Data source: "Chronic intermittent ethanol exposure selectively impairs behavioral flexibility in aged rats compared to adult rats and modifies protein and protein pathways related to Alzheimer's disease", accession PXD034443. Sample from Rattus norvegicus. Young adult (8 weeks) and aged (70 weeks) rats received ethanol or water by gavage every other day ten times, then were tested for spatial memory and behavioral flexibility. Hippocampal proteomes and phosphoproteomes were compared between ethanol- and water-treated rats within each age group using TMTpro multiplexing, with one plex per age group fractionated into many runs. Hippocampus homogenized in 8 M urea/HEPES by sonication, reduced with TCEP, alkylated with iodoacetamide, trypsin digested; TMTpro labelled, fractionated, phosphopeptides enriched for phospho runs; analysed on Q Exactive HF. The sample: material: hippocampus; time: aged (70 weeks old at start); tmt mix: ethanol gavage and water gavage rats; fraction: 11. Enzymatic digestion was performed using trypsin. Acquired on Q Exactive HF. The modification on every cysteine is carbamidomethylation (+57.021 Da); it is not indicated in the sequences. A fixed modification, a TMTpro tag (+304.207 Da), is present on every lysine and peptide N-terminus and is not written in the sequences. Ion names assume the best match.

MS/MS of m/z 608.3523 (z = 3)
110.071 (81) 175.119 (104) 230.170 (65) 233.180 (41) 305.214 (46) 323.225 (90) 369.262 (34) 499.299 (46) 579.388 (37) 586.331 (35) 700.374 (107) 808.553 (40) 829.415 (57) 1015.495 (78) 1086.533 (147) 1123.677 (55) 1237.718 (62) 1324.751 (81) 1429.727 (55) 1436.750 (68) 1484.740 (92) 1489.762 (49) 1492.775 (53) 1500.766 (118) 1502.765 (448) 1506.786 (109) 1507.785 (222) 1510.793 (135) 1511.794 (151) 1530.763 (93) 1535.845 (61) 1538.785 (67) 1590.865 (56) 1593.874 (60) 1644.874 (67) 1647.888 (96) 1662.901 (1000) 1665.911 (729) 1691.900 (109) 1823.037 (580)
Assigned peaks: y1 = 175.119; y4 = 499.299; y5 = 586.331; y6 = 700.374; y7 = 829.415; y8 = 1015.495; y9 = 1086.533; b1²⁺ = 369.262; b2 = 808.553; b4 = 1123.677; b5 = 1237.718; b6 = 1324.751; b8 = 1535.845; parent = 1823.037; tag ion = 305.214
What it could be:
- KAWENSPNLR, probability 0.99
Modified residues: only the fixed ones; Theoretical neutral mass: 1822.0347 Da; Bond coverage: 8 of 9; From protein: Proline-rich coiled-coil 2C (Prrc2c, A0ABK0LXS5); Residues: 2219-2228; Taxon: Rattus norvegicus; Neutral mass: 1822.035 Da; Order taken from the database: P7-N8